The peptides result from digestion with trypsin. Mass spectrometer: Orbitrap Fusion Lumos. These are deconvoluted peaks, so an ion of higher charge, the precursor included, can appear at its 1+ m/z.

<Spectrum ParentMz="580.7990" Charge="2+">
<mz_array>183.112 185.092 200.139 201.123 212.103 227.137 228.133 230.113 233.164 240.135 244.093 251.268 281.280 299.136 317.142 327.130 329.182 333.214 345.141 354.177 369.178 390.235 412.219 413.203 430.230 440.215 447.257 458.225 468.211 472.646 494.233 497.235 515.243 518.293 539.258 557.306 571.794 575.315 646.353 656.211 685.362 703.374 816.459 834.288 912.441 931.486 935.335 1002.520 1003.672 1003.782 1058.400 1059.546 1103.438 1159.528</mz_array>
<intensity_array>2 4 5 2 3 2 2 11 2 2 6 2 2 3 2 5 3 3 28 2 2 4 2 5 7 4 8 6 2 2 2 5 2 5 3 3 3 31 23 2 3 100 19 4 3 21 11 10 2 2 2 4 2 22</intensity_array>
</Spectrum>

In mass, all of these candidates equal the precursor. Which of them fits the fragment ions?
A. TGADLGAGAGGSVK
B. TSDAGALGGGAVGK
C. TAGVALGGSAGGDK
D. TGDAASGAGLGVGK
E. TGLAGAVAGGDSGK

Result: A, TGADLGAGAGGSVK. In terms of matched b and y ions, the counts are 15 for A, 1 for B, 4 for C, 4 for D and 2 for E.

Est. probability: 0.99
Peak identities: 703.374 (y9) | 575.315 (y7) | 345.141 (b4) | 646.353 (y8) | 931.486 (y11) | 816.459 (y10) | 230.113 (b3) | 1002.520 (y12) | 447.257 (y5) | 430.230 (y5-NH3) | 458.225 (b5) | 244.093 (int. GAD) | 327.130 (b4-H2O) | 518.293 (y6) | 497.235 (b6-H2O) | 390.235 (y4) | 440.215 (b5-H2O) | 1059.546 (y13) | 212.103 (b3-H2O) | 685.362 (y9-H2O) | 333.214 (y3) | 571.794 (precursor-H2O²⁺) | 557.306 (y7-H2O) | 515.243 (b6)